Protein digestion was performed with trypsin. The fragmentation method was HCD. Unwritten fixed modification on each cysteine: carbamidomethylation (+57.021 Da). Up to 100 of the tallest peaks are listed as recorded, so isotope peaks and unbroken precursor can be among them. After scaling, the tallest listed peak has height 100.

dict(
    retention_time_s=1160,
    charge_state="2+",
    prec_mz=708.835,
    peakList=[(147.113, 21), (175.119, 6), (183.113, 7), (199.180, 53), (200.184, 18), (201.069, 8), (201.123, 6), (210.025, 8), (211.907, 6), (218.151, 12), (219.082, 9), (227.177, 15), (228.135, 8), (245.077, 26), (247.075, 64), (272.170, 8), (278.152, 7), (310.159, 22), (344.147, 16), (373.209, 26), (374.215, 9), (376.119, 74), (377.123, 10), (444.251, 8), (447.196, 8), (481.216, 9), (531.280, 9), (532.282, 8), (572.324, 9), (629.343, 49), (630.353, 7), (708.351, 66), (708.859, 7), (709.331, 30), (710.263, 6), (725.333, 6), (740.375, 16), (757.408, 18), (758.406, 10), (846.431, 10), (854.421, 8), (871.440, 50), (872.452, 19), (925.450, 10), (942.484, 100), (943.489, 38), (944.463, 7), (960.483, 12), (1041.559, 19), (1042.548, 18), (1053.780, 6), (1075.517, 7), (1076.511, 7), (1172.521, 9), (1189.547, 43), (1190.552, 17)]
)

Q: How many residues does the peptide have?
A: The peptide has 11 residues.

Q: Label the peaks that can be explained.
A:
mz,ion
147.113,y1
201.123,y2-NH3
218.151,y2
219.082,a2
245.077,internal-DE
247.075,b2
344.147,internal-DEV
376.119,b3
377.123,b3+i
572.324,y3
629.343,y4
740.375,y5-NH3
757.408,y5
758.406,y5+i
854.421,y6-NH3
871.440,y6
925.450,y7-NH3
942.484,y7
943.489,y7+i
1041.559,y8

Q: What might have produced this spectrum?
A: MDEVANQGK(+226.08)AK (prob. 0.90)

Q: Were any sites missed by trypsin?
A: None.

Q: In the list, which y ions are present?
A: y1, y2, y3, y4, y5, y6, y7 and y8.

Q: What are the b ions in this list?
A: b2 and b3.

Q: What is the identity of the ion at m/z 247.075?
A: The peak at m/z 247.075 is b2: the first 2 residues (MD), charge 1+.